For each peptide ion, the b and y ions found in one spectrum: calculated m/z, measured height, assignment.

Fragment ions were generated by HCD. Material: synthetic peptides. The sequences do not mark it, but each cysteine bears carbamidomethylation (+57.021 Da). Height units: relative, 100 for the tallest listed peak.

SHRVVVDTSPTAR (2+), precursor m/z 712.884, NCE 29
175.119 19 y1
225.098 12 b2
246.156 2 y2
381.199 16 b3
444.257 5 y4
480.268 4 b4
531.289 3 y5
579.336 4 b5
590.309 3 b11(2+)
600.838 12 y11(2+)
625.828 3 b12(2+)
632.336 100 y6
669.368 5 y12(2+)
678.405 4 b6
747.363 9 y7
793.432 95 b7
846.432 9 y8
894.479 3 b8
945.500 13 y9
981.511 12 b9
1044.568 18 y10
1179.612 3 b11
1250.649 6 b12

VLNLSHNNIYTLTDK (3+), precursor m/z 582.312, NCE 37
147.113 52 y1
213.160 55 b2
262.140 72 y2
327.203 16 b3
363.187 100 y3
476.271 41 y4
503.277 5 b9(2+)
577.319 56 y5
609.809 37 y10(2+)
653.325 28 y11(2+)
709.867 11 y12(2+)
740.383 81 y6
766.889 22 y13(2+)
778.421 5 b7
823.431 9 y14(2+)
853.467 15 y7
892.464 23 b8
967.509 20 y8
1005.548 5 b9
1081.552 45 y9
1218.611 19 y10
1305.643 18 y11

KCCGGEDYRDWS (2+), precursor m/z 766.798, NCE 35
106.050 1 y1
289.133 30 b2
292.129 2 y2
449.164 4 b3
506.185 2 b4
563.257 8 y4
563.724 3 b9(2+)
621.237 17 b10(2+)
622.735 1 y10(2+)
692.249 4 b6
702.751 3 y11(2+)
714.277 4 b11(2+)
726.321 100 y5
807.276 16 b7
841.348 14 y6
970.390 6 y7
1027.412 12 y8
1084.433 40 y9
1241.467 1 b10
1244.464 45 y10
1404.494 8 y11

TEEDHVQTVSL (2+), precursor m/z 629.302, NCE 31
132.102 37 y1
219.134 100 y2
231.098 15 b2
420.180 7 b7(2+)
470.704 10 b8(2+)
563.754 10 b10(2+)
612.226 21 b5
711.294 43 b6
839.353 47 b7
940.401 42 b8
1039.469 12 b9

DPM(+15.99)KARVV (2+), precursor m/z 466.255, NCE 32
118.086 1 y1
213.087 2 b2
217.155 1 y2
286.698 1 y5(2+)
358.181 4 b6(2+)
360.122 2 b3
360.215 12 y6(2+)
373.256 4 y3
407.716 3 b7(2+)
408.742 100 y7(2+)
444.293 24 y4
559.254 1 b5
572.388 36 y5
715.356 1 b6
719.423 11 y6
816.476 1 y7

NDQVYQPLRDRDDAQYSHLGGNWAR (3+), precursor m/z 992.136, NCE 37
175.119 72 y1
230.077 26 b2
246.156 7 y2
358.136 98 b3
432.235 4 y3
455.736 7 y8(2+)
457.204 36 b4
546.278 4 y4
603.300 6 y5
620.267 9 b5
660.321 59 y6
680.331 5 y12(2+)
693.350 6 b11(2+)
737.845 6 y13(2+)
750.863 36 b12(2+)
773.405 47 y7
808.377 100 b13(2+)
843.895 8 b14(2+)
873.409 34 y15(2+)
907.924 4 b15(2+)
910.464 59 y8
930.922 11 y16(2+)
989.456 5 b16(2+)
997.496 27 y9
1032.972 8 b17(2+)
1101.502 12 b18(2+)
1114.564 9 b9
1158.044 8 b19(2+)
1160.560 26 y10
1229.591 28 b10
1272.087 8 b22(2+)
1288.618 9 y11
1359.655 59 y12
1365.126 5 b23(2+)
1400.645 4 b24(2+)
1474.682 19 y13